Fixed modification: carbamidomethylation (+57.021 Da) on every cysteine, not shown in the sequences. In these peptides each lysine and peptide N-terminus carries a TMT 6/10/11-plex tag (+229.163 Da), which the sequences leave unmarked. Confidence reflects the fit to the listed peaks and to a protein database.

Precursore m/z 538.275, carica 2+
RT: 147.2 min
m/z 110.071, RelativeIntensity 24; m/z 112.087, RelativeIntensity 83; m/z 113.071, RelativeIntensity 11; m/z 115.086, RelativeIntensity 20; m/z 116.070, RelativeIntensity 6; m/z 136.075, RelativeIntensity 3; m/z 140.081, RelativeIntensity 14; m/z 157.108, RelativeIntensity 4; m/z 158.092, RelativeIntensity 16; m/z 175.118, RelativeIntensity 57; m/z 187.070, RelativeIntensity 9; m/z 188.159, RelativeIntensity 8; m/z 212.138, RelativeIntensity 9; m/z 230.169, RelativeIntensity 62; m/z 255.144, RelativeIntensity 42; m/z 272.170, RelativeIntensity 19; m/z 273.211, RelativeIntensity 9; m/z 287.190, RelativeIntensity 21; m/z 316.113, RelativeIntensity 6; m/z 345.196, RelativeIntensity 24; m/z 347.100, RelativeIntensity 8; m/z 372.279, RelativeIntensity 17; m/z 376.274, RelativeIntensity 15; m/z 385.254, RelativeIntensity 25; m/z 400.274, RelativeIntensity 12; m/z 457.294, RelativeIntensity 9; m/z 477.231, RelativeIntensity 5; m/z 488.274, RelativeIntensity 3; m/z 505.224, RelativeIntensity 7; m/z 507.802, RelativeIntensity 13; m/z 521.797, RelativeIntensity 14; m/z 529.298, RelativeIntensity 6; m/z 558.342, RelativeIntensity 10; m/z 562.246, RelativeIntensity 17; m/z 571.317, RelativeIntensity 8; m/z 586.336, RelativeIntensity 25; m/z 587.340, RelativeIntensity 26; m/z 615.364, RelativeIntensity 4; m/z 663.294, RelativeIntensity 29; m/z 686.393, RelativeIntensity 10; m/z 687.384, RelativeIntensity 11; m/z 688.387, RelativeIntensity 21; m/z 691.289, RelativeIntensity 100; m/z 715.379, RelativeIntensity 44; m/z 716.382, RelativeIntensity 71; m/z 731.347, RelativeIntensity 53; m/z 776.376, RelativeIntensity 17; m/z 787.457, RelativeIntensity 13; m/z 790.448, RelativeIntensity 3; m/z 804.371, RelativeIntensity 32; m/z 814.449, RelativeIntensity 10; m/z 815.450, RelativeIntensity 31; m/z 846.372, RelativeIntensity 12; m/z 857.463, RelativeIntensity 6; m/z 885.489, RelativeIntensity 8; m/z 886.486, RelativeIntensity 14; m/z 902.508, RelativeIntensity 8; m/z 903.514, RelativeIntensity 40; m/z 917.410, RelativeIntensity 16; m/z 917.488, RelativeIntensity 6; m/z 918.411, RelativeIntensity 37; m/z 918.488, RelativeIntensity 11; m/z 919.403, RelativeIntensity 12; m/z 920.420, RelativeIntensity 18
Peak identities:
175.118 → y1 +R
272.170 → y2 +P
385.254 → y3 +L
571.317 → y5 +GE
731.347 → y6 +C
345.196 → b1 +D
505.224 → b2 +C
562.246 → b3 +G
691.289 → b4 +E
804.371 → b5 +L
157.108 → y1-H2O
158.092 → y1-NH3
255.144 → y2-NH3
477.231 → a2
663.294 → a4
776.376 → a5
347.100 → CGE internal
112.087 → immonium R-NH3
230.169 → whole tag
Putative peptide: DCGELPR, high
PTMs: only the fixed ones; Elemental formula: C41[13C]4H75N12[15N]O15S; Share of listed intensity explained: 47%; Bond coverage: 6 of 6; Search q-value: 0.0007; Precursor neutral mass: 1074.535 Da; Stretches of unproven order: none

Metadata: Sample source (organism): Chlamydomonas reinhardtii. Sample details: method: TMT 6-plex, Q Exactive Plus. Proteolysis: trypsin. Fragmentation was carried out by HCD.